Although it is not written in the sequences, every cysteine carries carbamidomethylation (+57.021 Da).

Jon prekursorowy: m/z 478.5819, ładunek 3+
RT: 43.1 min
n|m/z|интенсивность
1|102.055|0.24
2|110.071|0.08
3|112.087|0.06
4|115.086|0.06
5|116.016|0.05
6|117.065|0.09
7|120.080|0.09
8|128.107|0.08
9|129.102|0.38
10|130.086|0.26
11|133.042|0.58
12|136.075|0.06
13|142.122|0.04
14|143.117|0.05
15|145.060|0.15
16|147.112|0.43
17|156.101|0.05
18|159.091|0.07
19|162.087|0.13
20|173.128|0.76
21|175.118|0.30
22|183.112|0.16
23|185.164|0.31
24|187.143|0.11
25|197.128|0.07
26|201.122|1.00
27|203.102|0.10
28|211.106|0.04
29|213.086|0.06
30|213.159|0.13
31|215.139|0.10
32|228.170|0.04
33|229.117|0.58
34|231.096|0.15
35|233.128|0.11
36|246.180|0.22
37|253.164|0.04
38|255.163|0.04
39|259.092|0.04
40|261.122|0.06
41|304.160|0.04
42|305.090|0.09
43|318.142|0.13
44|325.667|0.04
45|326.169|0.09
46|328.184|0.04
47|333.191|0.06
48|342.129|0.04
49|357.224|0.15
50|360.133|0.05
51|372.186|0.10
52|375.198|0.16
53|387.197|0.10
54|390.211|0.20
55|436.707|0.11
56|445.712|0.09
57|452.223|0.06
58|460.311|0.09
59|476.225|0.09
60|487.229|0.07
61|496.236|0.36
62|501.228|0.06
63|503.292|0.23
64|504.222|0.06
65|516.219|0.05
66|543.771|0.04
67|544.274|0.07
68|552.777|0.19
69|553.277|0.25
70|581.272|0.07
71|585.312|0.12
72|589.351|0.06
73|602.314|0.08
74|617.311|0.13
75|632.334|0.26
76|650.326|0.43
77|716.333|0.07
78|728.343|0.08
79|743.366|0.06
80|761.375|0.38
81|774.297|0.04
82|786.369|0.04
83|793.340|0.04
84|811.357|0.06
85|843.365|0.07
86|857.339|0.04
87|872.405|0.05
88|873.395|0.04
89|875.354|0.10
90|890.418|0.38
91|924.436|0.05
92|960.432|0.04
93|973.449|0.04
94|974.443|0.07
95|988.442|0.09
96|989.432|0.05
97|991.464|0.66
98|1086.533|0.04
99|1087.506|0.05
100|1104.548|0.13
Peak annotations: 147.112 y1 +K, 246.180 y2 +V, 460.311 y4 +TI, 589.351 y5 +E, 617.311 y10 2+, 201.122 b2 +SI, 357.224 b3 +R, 716.333 b6 +PM[+15.9949]D, 129.102 y1-H2O, 130.086 y1-NH3, 228.170 y2-H2O, 585.312 y10-CH4SO 2+, 183.112 b2-H2O, 173.128 a2, 516.219 int. RPM[+15.9949]D, 102.055 immonium E, 112.087 immonium R-NH3
Best hit: SIRPM[+15.9949]DEETIVK, very strong
Modified residues: oxidation on M5 | Chemical formula: C60H104N16O22S | Theoretical neutral mass: 1432.7232 Da | Precursor neutral mass: 1432.724 Da

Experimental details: The sample derives from Mytilus edulis. The sample: material: digestive gland mitochondria; extract: phosphoprotein enrichment; treatment: normoxic control. Protease: trypsin. The instrument used was Q Exactive.